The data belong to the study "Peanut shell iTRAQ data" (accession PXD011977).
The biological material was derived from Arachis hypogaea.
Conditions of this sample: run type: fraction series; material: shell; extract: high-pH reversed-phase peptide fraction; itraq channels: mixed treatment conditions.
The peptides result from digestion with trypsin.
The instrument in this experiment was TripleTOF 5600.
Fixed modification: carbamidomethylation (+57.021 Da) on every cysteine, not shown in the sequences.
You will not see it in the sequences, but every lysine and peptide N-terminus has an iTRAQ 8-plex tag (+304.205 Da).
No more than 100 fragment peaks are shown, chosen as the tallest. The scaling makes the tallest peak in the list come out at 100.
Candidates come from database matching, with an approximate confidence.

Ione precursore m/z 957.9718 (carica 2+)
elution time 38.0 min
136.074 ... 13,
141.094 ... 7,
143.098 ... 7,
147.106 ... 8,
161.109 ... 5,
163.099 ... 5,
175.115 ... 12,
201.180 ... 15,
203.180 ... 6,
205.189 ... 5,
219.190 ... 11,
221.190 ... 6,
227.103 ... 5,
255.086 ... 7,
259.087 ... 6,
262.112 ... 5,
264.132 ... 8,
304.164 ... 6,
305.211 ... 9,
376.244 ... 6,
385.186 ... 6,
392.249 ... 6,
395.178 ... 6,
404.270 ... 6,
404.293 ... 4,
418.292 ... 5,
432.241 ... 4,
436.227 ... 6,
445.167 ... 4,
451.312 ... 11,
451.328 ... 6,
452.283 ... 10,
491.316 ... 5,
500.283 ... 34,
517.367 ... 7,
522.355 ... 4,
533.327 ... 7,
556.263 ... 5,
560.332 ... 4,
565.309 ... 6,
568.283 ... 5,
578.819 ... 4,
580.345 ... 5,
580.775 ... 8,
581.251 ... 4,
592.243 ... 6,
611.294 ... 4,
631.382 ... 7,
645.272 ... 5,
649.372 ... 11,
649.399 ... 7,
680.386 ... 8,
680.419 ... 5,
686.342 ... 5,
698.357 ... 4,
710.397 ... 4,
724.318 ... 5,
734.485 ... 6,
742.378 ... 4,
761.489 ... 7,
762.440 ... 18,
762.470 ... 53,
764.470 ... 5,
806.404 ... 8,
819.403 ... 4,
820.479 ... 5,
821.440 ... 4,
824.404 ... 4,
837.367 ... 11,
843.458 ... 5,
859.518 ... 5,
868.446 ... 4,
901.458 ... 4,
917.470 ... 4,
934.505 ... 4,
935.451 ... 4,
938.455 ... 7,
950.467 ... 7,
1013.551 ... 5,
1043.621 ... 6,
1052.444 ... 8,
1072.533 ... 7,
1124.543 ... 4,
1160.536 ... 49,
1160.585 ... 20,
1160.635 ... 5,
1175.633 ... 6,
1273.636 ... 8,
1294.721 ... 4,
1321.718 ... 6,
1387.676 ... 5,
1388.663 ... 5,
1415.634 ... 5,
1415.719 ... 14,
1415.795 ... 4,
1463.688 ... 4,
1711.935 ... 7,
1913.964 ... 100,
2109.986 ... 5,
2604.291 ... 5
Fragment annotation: y1+ (175.115); y4+ (500.283); y6+ (686.342); y10+ (1072.533); y13+ (1463.688); b1+ (452.283); b3+ (680.386); b4+ (843.458); b6+ (1013.551); b10+ (1415.719); Imm-Y (136.074); intact tag (305.211)
Rank 1: FLDYGLSEADPEVR
Conf.: fairly high, 90%
Close rivals: none found
Calculated mass: 1913.9678 Da; Precursor error: -20.2 ppm; Matched intensity: 15%; Bond coverage: 7 of 13; Neutral mass: 1913.929 Da